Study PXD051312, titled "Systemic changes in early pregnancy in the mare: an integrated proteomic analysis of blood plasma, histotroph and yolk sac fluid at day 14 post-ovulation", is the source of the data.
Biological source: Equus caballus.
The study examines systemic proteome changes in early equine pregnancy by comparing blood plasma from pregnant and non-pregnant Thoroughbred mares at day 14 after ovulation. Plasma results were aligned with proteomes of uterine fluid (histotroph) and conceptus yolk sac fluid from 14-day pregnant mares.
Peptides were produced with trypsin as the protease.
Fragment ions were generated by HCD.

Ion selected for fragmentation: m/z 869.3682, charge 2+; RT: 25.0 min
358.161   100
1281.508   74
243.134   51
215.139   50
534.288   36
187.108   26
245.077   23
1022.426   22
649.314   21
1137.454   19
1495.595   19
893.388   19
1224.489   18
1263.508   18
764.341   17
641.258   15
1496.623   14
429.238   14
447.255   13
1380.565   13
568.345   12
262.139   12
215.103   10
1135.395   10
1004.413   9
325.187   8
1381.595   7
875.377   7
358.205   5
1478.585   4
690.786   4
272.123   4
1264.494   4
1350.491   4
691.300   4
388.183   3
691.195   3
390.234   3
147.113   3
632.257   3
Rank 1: IEDVGSDEEDDSGKDK (very high)
Chemical formula: C68H108N18O35
Theoretical neutral mass: 1736.7224 Da
Precursor error: -0.3 ppm
Matched intensity: 85%
Backbone bonds with an ion: 14 of 15
Measured neutral mass: 1736.722 Da
Order not fixed by the main ion series: I1-E2
What each peak is:
  358.161 b3
  1281.508 y12
  243.134 b2
  215.139 a2
  534.288 y5
  187.108 DV-CO internal
  245.077 ED internal
  1022.426 y9
  649.314 y6
  1137.454 y10
  1495.595 y14
  893.388 y8
  1224.489 y11
  764.341 y7
  641.258 y12^2+
  447.255 y4
  1380.565 y13
  262.139 y2
  215.103 DV internal
  1004.413 y9-H2O
  875.377 y8-H2O
  1478.585 y14-NH3
  690.786 y13^2+
  272.123 DVG internal
  388.183 DSGK internal
  390.234 y3
  147.113 y1
  632.257 y12-H2O^2+